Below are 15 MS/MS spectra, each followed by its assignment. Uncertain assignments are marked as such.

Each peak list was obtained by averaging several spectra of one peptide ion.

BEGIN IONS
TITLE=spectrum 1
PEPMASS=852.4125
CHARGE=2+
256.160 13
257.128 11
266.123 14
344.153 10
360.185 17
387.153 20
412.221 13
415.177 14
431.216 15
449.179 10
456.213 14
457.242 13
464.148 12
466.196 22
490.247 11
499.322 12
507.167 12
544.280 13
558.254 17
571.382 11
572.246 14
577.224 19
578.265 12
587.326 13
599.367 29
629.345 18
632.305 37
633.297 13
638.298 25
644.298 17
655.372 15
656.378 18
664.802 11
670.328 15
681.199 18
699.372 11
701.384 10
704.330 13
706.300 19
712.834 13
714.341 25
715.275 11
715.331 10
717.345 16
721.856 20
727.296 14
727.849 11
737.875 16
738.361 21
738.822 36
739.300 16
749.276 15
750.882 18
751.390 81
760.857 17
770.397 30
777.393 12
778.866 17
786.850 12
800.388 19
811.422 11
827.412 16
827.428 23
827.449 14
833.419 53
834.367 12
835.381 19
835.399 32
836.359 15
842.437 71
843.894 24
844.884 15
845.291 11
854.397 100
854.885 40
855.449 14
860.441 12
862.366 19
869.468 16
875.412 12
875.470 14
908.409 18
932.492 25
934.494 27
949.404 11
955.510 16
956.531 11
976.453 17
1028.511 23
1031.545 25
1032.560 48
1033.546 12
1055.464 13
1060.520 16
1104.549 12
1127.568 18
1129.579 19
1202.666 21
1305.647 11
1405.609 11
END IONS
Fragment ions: y(3) at 412.221; y(5) at 632.305; y(7) at 842.437; y(8) at 955.510; y(10) at 1127.568; y(13)^2+ at 778.866; b(3) at 449.179; b(4) at 577.224; b(6) at 749.276; b(7) at 862.366; b(12)^2+ at 715.331; y(4)-17 at 558.254; y(12)-17^2+ at 712.834; b(9)-17 at 1055.464; b(12)-18^2+ at 706.300; a(7) at 834.367; prec-17^2+ at 843.894
Possible identities: {"FDWQGDLPLGYHQK": "secure"}
Modifications: none
Calculated monoisotopic mass: 1702.8104 Da
From protein: Isoamylase SU1, chloroplastic (SU1, O22637)
Location: 215-228

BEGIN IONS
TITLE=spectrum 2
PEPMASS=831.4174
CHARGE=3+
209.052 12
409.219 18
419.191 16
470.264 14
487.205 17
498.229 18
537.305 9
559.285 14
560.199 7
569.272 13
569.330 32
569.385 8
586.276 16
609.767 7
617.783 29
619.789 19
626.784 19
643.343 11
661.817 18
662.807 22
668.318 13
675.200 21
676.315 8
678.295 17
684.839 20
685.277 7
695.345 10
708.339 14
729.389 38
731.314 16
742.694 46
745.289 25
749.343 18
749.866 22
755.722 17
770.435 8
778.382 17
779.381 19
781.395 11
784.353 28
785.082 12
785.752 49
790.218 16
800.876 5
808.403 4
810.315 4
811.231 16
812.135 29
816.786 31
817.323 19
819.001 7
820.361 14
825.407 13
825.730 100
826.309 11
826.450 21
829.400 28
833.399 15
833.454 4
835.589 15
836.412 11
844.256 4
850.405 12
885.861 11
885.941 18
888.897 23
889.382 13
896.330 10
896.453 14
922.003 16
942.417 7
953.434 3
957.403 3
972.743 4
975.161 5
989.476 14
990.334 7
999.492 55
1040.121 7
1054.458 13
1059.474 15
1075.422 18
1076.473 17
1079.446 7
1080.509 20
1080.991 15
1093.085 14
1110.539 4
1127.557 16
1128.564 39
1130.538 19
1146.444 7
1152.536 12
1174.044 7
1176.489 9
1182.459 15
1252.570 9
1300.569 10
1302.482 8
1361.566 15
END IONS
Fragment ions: y(4) at 470.264; y(5) at 569.330; y(9) at 999.492; y(10) at 1127.557; b(6) at 586.276; b(8) at 836.412; b(13) at 1252.570; b(13)^2+ at 626.784; b(21)^2+ at 1080.509; b(13)-18^2+ at 617.783; b(19)-18^2+ at 953.434; prec-18^3+ at 825.407; prec-17^3+ at 825.730
Possible identities: {"GDVNSIHIGSGTNIQDN(+0.98)SLVHVSK": "probable"}
Modifications: deamidation on N17
Calculated monoisotopic mass: 2491.2303 Da

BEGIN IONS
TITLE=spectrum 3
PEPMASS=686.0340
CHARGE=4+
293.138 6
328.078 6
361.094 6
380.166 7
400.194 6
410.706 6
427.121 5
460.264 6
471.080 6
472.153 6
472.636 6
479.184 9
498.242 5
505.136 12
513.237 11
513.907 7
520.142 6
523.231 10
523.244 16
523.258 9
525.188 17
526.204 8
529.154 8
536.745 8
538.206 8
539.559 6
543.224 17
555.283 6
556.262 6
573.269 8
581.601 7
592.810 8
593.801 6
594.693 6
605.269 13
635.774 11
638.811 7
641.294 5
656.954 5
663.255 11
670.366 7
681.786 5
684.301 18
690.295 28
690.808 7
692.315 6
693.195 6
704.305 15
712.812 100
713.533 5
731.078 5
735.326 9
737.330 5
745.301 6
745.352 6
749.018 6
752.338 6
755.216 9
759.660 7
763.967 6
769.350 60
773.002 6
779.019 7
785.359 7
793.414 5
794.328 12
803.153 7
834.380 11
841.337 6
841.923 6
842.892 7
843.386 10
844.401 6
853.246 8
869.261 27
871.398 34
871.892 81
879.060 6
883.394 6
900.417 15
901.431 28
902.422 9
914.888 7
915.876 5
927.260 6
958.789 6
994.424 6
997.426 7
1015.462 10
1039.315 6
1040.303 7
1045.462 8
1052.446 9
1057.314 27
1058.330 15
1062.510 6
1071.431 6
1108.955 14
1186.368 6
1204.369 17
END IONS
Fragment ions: y(2) at 293.138; y(3) at 380.166; y(4) at 543.224; y(5) at 690.295; y(7) at 900.417; y(8) at 1015.462; y(10)^2+ at 605.269; y(12)^2+ at 684.301; y(13)^2+ at 712.812; y(14)^2+ at 769.350; y(14)^3+ at 513.237; y(15)^2+ at 842.892; y(16)^2+ at 871.398; y(18)^2+ at 994.424; y(20)^2+ at 1108.955; b(5) at 525.188; b(8) at 869.261; b(10) at 1057.314; b(11) at 1204.369; y(6)-18 at 785.359; y(8)-18 at 997.426; b(10)-18 at 1039.315; b(10)-17 at 1040.303; b(11)-18 at 1186.368; prec-17^4+ at 681.786; internal C(+57.02)NN(+0.98)D at 505.136; internal PLFYSH at 745.352; y(15)^2+ isotope at 843.386; b(10) isotope at 1058.330
Possible identities: {"GGYSC(+57.02)NN(+0.98)DMGFLGSAGHDPLFYSHH": "uncertain", "GGYSC(+57.02)N(+0.98)NDMGFLGSAGHDPLFYSHH": "uncertain"}

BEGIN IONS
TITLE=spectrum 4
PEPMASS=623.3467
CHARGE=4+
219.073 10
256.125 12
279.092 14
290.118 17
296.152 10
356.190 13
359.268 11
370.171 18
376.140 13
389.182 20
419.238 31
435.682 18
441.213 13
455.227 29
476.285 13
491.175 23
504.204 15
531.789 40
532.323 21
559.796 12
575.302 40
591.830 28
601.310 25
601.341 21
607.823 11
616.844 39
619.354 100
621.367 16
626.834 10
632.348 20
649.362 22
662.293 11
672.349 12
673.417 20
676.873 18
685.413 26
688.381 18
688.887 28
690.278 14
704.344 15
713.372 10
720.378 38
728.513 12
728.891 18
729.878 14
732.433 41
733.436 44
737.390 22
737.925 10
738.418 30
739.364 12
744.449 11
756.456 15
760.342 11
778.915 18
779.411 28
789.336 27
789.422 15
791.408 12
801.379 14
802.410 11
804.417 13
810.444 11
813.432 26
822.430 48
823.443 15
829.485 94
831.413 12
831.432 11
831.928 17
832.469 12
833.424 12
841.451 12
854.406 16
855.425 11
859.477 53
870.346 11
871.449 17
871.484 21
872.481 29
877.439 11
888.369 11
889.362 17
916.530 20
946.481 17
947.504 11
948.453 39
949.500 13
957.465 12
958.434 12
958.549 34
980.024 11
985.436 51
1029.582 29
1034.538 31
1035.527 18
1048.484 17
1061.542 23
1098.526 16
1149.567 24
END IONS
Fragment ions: y(3) at 419.238; y(4) at 532.323; y(5) at 619.354; y(6) at 732.433; y(7) at 829.485; y(8) at 916.530; b(11)^2+ at 616.844; b(14)^2+ at 737.390; b(16)^2+ at 831.432; b(19)^2+ at 980.024; y(5)-18 at 601.341; b(14)-17^2+ at 728.891; b(15)-18^2+ at 778.915; b(15)-17^2+ at 779.411; b(16)-18^2+ at 822.430; b(17)-17^2+ at 871.449; b(16)^2+ isotope at 831.928
Possible identities: {"GFPVNHLRPTIPGSTSPLSIMIR": "probable"}
Modifications: none
Calculated monoisotopic mass: 2489.3577 Da

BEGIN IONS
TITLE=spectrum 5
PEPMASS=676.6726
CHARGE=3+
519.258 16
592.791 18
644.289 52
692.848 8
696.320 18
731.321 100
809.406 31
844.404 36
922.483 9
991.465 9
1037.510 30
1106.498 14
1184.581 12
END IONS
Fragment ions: y(5) at 644.289; y(6) at 731.321; y(7) at 844.404; y(8) at 991.465; y(9) at 1106.498; b(7) at 696.320; b(8) at 809.406; b(9) at 922.483; b(10) at 1037.510; b(10)^2+ at 519.258; b(11) at 1184.581; b(11)^2+ at 592.791; b(13)^2+ at 692.848
Possible identities: {"GHLSVSDLLDFISPDQER": "probable"}
Modifications: none
Calculated monoisotopic mass: 2026.9960 Da

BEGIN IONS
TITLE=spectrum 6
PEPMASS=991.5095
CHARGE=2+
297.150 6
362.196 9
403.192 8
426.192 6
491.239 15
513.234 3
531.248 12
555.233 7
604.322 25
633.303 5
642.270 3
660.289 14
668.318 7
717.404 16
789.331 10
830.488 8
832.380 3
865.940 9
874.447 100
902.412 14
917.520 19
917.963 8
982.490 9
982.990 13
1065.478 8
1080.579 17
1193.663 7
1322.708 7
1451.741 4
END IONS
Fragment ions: y(3) at 362.196; y(4) at 491.239; y(5) at 604.322; y(6) at 717.404; y(7) at 830.488; y(8) at 917.520; y(9) at 1080.579; y(10) at 1193.663; y(11) at 1322.708; y(12) at 1451.741; y(15)^2+ at 874.447; y(16)^2+ at 917.963; b(4) at 403.192; b(5) at 531.248; b(6) at 660.289; b(7) at 789.331; b(8) at 902.412; b(9) at 1065.478; y(15)-17^2+ at 865.940; b(5)-18 at 513.234; prec-18^2+ at 982.490; prec-17^2+ at 982.990; internal PAQ at 297.150; internal PAQE at 426.192; internal PAQEE at 555.233; internal PAQEEL at 668.318
Possible identities: {"FSPAQEELYSLILETNK": "secure"}
Modifications: none
Calculated monoisotopic mass: 1981.0044 Da

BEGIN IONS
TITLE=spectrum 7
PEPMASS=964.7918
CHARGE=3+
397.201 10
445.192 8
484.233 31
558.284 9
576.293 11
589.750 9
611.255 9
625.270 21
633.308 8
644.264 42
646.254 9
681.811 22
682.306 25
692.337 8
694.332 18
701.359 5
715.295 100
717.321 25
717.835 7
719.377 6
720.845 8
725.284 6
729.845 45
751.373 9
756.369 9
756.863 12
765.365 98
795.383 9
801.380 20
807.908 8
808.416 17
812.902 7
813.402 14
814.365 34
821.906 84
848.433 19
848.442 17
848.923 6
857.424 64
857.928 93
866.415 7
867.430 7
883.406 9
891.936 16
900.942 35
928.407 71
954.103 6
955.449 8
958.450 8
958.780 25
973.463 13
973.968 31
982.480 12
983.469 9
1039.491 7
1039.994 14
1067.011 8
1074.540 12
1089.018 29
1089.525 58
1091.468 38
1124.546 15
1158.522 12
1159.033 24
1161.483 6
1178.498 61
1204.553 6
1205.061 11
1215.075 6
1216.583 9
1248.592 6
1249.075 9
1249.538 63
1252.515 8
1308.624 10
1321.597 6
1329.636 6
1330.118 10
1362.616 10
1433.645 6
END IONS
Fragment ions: y(3) at 397.201; y(4) at 484.233; y(5) at 644.264; y(6) at 715.295; y(7) at 814.365; y(12)^2+ at 682.306; y(13)^2+ at 717.835; y(22)^2+ at 1159.033; y(25)^2+ at 1308.624; b(5) at 576.293; b(6) at 633.308; b(8) at 848.442; b(10) at 1074.540; b(13)^2+ at 694.332; b(14)^2+ at 729.845; b(15)^2+ at 765.365; b(16)^2+ at 821.906; b(17)^2+ at 857.424; b(18)^2+ at 900.942; b(19)^2+ at 982.480; b(20)^2+ at 1039.994; b(21)^2+ at 1089.525; b(23)^2+ at 1205.061; b(24)^2+ at 1248.592; b(25)^2+ at 1330.118; y(10)-18 at 1161.483; b(4)-18 at 445.192; b(5)-18 at 558.284; b(14)-18^2+ at 720.845; b(15)-18^2+ at 756.369; b(15)-17^2+ at 756.863; b(16)-18^2+ at 812.902; b(16)-17^2+ at 813.402; b(17)-18^2+ at 848.433; b(17)-17^2+ at 848.923; b(18)-18^2+ at 891.936; b(19)-18^2+ at 973.463; b(19)-17^2+ at 973.968; b(25)-17^2+ at 1321.597; prec-18^3+ at 958.780; internal PEPSEA at 611.255; b(17)^2+ isotope at 857.928; b(24)^2+ isotope at 1249.075
Possible identities: {"FESVLGSKPEPSEAAIASYN(+0.98)VAC(+57.02)SYSK": "secure"}
Modifications: deamidation on N20 and carbamidomethylation on C23
Calculated monoisotopic mass: 2891.3535 Da

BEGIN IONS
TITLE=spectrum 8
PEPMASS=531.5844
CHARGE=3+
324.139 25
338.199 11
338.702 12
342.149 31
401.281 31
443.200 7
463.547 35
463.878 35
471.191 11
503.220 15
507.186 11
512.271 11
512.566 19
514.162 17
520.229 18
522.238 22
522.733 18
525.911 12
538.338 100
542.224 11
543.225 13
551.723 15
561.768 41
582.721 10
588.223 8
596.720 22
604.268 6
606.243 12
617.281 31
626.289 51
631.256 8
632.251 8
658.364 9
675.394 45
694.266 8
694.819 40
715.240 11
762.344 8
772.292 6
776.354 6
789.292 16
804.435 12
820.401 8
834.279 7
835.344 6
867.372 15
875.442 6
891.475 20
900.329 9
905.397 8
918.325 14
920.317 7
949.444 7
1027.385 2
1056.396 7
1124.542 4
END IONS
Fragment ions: y(3) at 401.281; y(4) at 538.338; y(5) at 675.394; y(5)^2+ at 338.199; y(6) at 804.435; y(7) at 891.475; y(9)^2+ at 561.768; y(10)^2+ at 626.289; y(11)^2+ at 694.819; y(11)^3+ at 463.547; y(12)^3+ at 512.566; b(3) at 342.149; b(4) at 471.191; b(5) at 542.224; b(7) at 789.292; b(8) at 918.325; b(10)^2+ at 596.720; y(5)-17 at 658.364; y(10)-18^2+ at 617.281; b(3)-18 at 324.139; a(4) at 443.200; internal C(+57.02)SEH at 514.162; y(11)^3+ isotope at 463.878
Possible identities: {"GFHEAC(+57.02)SEHHLLR": "secure"}
Modifications: carbamidomethylation on C6
Calculated monoisotopic mass: 1591.7314 Da

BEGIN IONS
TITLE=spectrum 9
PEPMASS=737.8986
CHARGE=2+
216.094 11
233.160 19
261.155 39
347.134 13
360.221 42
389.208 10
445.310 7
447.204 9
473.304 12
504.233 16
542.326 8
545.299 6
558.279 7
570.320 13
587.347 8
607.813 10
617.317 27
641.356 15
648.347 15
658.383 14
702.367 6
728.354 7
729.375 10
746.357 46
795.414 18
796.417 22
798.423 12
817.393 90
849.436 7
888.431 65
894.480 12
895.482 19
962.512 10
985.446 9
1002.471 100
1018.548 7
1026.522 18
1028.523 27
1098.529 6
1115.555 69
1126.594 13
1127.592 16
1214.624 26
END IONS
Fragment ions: y(3) at 389.208; y(4) at 504.233; y(5) at 617.317; y(6) at 746.357; y(7) at 817.393; y(8) at 888.431; y(9) at 1002.471; y(10) at 1115.555; y(10)^2+ at 558.279; y(11) at 1214.624; y(11)^2+ at 607.813; b(2) at 261.155; b(3) at 360.221; b(4) at 473.304; b(5) at 587.347; b(6) at 658.383; y(6)-18 at 728.354; y(9)-17 at 985.446; y(10)-17 at 1098.529; b(5)-17 at 570.320; b(6)-17 at 641.356; a(2) at 233.160; a(4) at 445.310; prec-17^2+ at 729.375
Possible identities: {"FLVLNAAELDVDR": "secure"}
Modifications: none
Calculated monoisotopic mass: 1473.7827 Da

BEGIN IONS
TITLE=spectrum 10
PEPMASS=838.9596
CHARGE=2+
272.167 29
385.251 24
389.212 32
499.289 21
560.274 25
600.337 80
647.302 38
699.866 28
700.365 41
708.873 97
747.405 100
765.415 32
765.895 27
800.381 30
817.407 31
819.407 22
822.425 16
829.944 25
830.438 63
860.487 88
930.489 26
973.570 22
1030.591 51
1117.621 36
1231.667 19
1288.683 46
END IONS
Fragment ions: y(2) at 272.167; y(3) at 385.251; y(4) at 499.289; y(5) at 600.337; y(6) at 747.405; y(7) at 860.487; y(8) at 973.570; y(9) at 1030.591; y(10) at 1117.621; y(11) at 1231.667; y(12) at 1288.683; y(13)^2+ at 708.873; y(14)^2+ at 765.415; b(3) at 389.212; b(5) at 560.274; b(6) at 647.302; b(8) at 817.407; b(9) at 930.489; y(13)-18^2+ at 699.866; y(13)-17^2+ at 700.365; b(8)-17 at 800.381; prec-18^2+ at 829.944; prec-17^2+ at 830.438
Possible identities: {"FLQGNSGLLFTNLPR": "secure"}
Modifications: none
Calculated monoisotopic mass: 1675.9046 Da

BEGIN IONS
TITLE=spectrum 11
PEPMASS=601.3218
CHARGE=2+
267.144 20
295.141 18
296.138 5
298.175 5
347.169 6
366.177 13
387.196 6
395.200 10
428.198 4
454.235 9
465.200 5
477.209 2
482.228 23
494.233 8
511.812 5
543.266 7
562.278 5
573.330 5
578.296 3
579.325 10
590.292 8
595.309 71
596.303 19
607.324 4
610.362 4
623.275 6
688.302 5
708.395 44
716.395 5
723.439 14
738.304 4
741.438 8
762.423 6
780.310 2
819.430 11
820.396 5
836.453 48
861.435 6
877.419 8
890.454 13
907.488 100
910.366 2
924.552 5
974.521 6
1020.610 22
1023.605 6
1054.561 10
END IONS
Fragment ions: y(3) at 395.200; y(4) at 482.228; y(5) at 595.309; y(6) at 708.395; y(7) at 836.453; y(8) at 907.488; y(9) at 1054.561; b(2) at 295.141; b(3) at 366.177; b(4) at 494.233; b(5) at 607.324; y(4)-17 at 465.200; y(7)-17 at 819.430; y(8)-17 at 890.454; b(4)-17 at 477.209; b(5)-17 at 590.292; a(2) at 267.144; a(5) at 579.325; internal FAQ at 347.169; y(5) isotope at 596.303
Possible identities: {"FFAQILSGYR": "secure"}
Modifications: none
Calculated monoisotopic mass: 1200.6291 Da

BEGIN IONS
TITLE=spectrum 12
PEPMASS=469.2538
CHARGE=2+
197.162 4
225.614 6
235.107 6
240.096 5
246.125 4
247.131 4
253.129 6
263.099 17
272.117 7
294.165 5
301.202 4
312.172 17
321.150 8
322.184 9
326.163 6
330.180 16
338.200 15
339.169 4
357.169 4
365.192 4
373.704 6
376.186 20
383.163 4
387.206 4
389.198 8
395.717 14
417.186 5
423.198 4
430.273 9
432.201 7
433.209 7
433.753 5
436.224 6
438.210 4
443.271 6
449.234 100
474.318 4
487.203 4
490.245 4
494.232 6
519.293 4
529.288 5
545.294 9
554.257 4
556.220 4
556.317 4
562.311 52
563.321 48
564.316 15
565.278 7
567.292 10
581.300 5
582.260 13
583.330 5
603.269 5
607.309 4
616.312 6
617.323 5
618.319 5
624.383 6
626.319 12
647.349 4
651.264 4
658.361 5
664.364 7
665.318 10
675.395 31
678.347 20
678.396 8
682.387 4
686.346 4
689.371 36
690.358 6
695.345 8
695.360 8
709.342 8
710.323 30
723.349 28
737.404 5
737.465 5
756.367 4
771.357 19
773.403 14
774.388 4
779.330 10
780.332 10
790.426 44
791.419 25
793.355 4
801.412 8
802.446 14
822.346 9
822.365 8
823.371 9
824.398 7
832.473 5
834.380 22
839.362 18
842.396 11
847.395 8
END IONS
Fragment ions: y(2) at 312.172; y(3) at 449.234; y(4) at 562.311; y(5) at 675.395; y(5)^2+ at 338.200; y(6) at 790.426; y(6)^2+ at 395.717; b(2) at 263.099; b(3) at 376.186; b(5) at 626.319; y(2)-18 at 294.165; y(3)-17 at 432.201; y(4)-17 at 545.294; y(5)-17 at 658.361; y(6)-17 at 773.403; y(6)-17^2+ at 387.206; a(2) at 235.107; y(6) isotope at 791.419
Possible identities: {"FDLLHHR": "secure"}
Modifications: none
Calculated monoisotopic mass: 936.4930 Da

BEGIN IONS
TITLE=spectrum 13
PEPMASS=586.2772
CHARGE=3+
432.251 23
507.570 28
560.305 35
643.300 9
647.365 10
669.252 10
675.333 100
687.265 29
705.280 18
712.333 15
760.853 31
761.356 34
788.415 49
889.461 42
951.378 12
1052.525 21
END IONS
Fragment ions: y(4) at 432.251; y(5) at 560.305; y(6) at 675.333; y(7) at 788.415; y(8) at 889.461; y(9) at 1052.525; b(7) at 705.280; b(7)-18 at 687.265; b(9)-18 at 951.378
Possible identities: {"GAC(+57.02)ESTVYTLDQSGIR": "probable"}
Modifications: carbamidomethylation on C3
Calculated monoisotopic mass: 1755.8098 Da

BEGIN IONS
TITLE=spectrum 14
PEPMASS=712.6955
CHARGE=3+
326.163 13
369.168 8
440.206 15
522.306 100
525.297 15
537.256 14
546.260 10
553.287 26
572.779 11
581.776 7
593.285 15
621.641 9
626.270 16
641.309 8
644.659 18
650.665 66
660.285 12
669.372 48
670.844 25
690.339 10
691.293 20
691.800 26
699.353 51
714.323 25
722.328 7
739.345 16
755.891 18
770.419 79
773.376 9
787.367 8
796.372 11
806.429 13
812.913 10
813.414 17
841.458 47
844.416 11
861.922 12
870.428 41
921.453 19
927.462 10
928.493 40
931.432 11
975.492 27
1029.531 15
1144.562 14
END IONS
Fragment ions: y(4) at 522.306; y(5) at 669.372; y(6) at 770.419; y(7) at 841.458; y(8) at 928.493; y(9) at 1029.531; y(10) at 1144.562; y(10)^2+ at 572.779; y(12)^2+ at 670.844; y(13)^2+ at 699.353; y(14)^2+ at 755.891; y(15)^2+ at 812.913; y(16)^2+ at 870.428; y(18)^2+ at 975.492; y(18)^3+ at 650.665; b(6) at 626.270; b(7) at 739.345; b(8) at 796.372; y(13)-18^2+ at 690.339; y(16)-17^2+ at 861.922; b(7)-17 at 722.328; internal PID at 326.163; internal GPVD at 369.168; internal PIDN at 440.206; internal PIDNL at 553.287; y(15)^2+ isotope at 813.414
Possible identities: {"GEPIDNLGPVDTSATFPIHR": "secure"}
Modifications: none
Calculated monoisotopic mass: 2135.0647 Da
From protein: ATP synthase subunit beta, chloroplastic (atpB, P00827)
Location: 115-134

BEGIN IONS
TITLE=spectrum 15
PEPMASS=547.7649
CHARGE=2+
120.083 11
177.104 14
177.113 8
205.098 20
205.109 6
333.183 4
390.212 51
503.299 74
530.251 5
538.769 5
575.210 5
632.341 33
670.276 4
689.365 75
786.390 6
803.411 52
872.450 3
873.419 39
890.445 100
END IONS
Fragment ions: y(3) at 333.183; y(4) at 390.212; y(5) at 503.299; y(6) at 632.341; y(7) at 689.365; y(8) at 803.411; y(9) at 890.445; b(2) at 205.098; y(8)-17 at 786.390; y(9)-17 at 873.419; b(6)-17 at 575.210; a(2) at 177.104; prec-18^2+ at 538.769; immonium F at 120.083
Possible identities: {"GFSNGELGASR": "secure"}
Modifications: none
Calculated monoisotopic mass: 1093.5152 Da

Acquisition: Source species: Zea mays. Spectra were acquired by CID fragmentation.